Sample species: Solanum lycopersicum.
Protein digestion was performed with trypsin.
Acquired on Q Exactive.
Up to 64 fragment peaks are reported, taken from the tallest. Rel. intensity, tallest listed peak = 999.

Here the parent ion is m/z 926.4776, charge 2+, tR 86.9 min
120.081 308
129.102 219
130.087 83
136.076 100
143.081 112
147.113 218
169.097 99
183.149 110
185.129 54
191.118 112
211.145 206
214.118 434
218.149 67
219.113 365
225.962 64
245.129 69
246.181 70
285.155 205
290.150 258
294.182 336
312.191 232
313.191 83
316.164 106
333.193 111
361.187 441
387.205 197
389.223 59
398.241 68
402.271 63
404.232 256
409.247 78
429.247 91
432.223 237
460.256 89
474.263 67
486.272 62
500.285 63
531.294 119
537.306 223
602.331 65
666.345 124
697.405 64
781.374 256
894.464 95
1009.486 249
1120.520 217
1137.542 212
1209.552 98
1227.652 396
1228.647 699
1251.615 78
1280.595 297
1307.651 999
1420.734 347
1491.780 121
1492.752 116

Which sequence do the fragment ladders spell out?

The uncharged mass of the precursor at m/z 926.4776 (2+) is 1850.941 Da.

Here is the y series, read from the C-terminus and starting from water plus a proton (19.018):
y1 147.113: +128.095 = K
y2 246.181: +99.068 = V
y3 409.247: +163.066 = Y
y ion 537.306: +128.059 = a gap, perhaps Q, or A + G
y ion 666.345: +129.039 = E
y ion 781.374: +115.029 = D
y ion 894.464: +113.090 = L/I
y ion 1009.486: +115.022 = D
y ion 1137.542: +128.056 = Q
y ion 1307.651: +170.109 = a gap, perhaps A + V, or G + L/I
y ion 1420.734: +113.083 = L/I
y ion 1491.780: +71.046 = A
The gap from the last y ion to the whole peptide (MH+) is 360.17, which corresponds to residues left unassigned

Starting from a proton (1.007), the b series reads from the N-terminus:
b2 143.081: +142.074 = maybe A + A
b3 214.118: +71.037 = A
b4 361.187: +147.069 = F
b5 432.223: +71.036 = A
b7 602.331: +170.108 = a gap, perhaps A + V, or G + L/I

Across the two ladders, b 602.331 to the complement of y 1307.651: 57.03 = G
Across the two ladders, b 602.331 to the complement of y 1137.542: 113.08 = L/I

The steps fix {142.074}AFALGLQDLDE{128.059}YVK, where a mass stands for residues that they leave open. Mass does not tell L from I, so L stands for either.

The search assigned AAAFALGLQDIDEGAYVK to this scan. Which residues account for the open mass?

- AA: calculated 142.074, observed 142.074
- GA: calculated 128.059, observed 128.059
The peptide's calculated mass is 1850.941 Da.

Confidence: 99%
Peaks accounted for:
120.081 → imm F
129.102 → y1-18
130.087 → y1-17
136.076 → imm Y
143.081 → b2
147.113 → y1
185.129 → internal AL
214.118 → b3
246.181 → y2
290.150 → internal AAF
333.193 → a4
361.187 → b4
404.232 → a5
409.247 → y3
432.223 → b5
537.306 → y5
602.331 → b7
666.345 → y6
697.405 → b8-18
781.374 → y7
894.464 → y8
1009.486 → y9
1120.520 → y10-17
1137.542 → y10
1307.651 → y12
1420.734 → y13
1491.780 → y14
Probable co-eluting peptide: AFIAGIADDNGYGWAIAK (2+), giving y2 218.149, b2 219.113, y4 402.271, b5 460.256, y11 1209.552, y12 1280.595